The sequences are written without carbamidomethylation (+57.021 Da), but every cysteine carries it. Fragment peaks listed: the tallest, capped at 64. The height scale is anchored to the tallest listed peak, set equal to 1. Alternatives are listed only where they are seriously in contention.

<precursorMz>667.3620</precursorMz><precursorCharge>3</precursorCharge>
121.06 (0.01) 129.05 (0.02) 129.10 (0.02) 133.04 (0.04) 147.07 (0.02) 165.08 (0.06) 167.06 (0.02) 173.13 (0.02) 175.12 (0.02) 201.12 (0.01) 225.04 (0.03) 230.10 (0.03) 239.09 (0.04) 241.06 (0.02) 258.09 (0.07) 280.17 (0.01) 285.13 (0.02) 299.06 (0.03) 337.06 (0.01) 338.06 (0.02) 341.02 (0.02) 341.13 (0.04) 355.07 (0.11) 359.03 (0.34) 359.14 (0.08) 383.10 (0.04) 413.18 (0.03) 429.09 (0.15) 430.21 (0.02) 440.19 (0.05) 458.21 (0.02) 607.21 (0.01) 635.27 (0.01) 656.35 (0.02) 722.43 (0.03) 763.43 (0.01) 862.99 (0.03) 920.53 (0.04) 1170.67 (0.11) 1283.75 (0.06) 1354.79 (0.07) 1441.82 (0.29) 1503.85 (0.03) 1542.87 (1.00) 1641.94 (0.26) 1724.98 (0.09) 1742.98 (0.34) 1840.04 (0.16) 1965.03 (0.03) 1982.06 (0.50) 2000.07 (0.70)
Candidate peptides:
- CPTVTSAIGGLQLNSGIRR, confident, 99%
Share of listed intensity explained: 68%
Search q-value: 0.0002
Source protein: Trafficking kinesin-binding protein 1 (TRAK1, Q9UPV9)
Protein positions: 898-916
Order not fixed by the main ion series: G9-R18
Fragment ions:
121.06 (0.01)[none] 129.05 (0.02)[none] 129.10 (0.02)[none] 133.04 (0.04)[a1+] 147.07 (0.02)[none] 165.08 (0.06)[none] 167.06 (0.02)[none] 173.13 (0.02)[int TV-CO] 175.12 (0.02)[y1+] 201.12 (0.01)[int TV] 225.04 (0.03)[none] 230.10 (0.03)[a2+] 239.09 (0.04)[none] 241.06 (0.02)[none] 258.09 (0.07)[b2+] 280.17 (0.01)[none] 285.13 (0.02)[none] 299.06 (0.03)[none] 337.06 (0.01)[none] 338.06 (0.02)[none] 341.02 (0.02)[none] 341.13 (0.04)[b3-H2O+] 355.07 (0.11)[none] 359.03 (0.34)[none] 359.14 (0.08)[b3+] 383.10 (0.04)[none] 413.18 (0.03)[none] 429.09 (0.15)[none] 430.21 (0.02)[a4+] 440.19 (0.05)[b4-H2O+] 458.21 (0.02)[b4+] 607.21 (0.01)[none] 635.27 (0.01)[none] 656.35 (0.02)[none] 722.43 (0.03)[none] 763.43 (0.01)[y15-NH3++] 862.99 (0.03)[y17-H2O++] 920.53 (0.04)[y18++] 1170.67 (0.11)[y11+] 1283.75 (0.06)[y12+] 1354.79 (0.07)[y13+] 1441.82 (0.29)[y14+] 1503.85 (0.03)[none] 1542.87 (1.00)[y15+] 1641.94 (0.26)[y16+] 1724.98 (0.09)[y17-H2O+] 1742.98 (0.34)[y17+] 1840.04 (0.16)[y18+] 1965.03 (0.03)[none] 1982.06 (0.50)[none] 2000.07 (0.70)[precursor+]

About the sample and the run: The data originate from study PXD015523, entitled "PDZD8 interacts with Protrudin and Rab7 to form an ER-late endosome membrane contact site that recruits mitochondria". Biological source: Homo sapiens. Sample conditions: strain: HCT116; material: cells; treatment: DSP crosslinking; extract: immunoprecipitation, on-bead tryptic digest. Proteolysis was carried out with trypsin. Acquired on Q Exactive Plus. Fragment peaks have been charge-reduced to 1+ wherever their charge could be determined.